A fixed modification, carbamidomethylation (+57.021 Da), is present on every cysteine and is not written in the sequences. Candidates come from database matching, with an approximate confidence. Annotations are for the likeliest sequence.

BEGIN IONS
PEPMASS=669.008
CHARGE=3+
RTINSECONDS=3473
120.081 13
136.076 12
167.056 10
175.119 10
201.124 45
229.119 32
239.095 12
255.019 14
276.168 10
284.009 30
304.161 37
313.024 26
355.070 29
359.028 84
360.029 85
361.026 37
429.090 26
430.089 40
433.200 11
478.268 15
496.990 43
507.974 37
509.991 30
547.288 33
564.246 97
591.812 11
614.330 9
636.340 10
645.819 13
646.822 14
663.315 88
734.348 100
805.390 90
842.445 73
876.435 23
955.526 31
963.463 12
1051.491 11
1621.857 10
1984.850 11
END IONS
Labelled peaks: y1 +R 175.119 | y2 +E 304.161 | y3 +E 433.200 | y4 +M 564.246 | y5 +V 663.315 | y6 +A 734.348 | y7 +A 805.390 | y8 +A 876.435 | y9 +S 963.463 | b2 +DL 229.119 | b7 842.445 | b8 +L 955.526 | b8^2 478.268 | b12^2 636.340 | b11-H2O^2 591.812 | a2 201.124
Ranked matches:
#1 DLIKDWALSSAAAVMEER (confidence 0.99)
Modifications: none; Formula: C87H141N23O29S; Source protein: Centrosomal protein of 170 kDa (CEP170, Q5SW79); Location: 543-560; Order not fixed by the main ion series: D1-L2, I3-A7

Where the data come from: The sample comes from Homo sapiens. The proteins were cleaved with trypsin. Fragmentation used: HCD.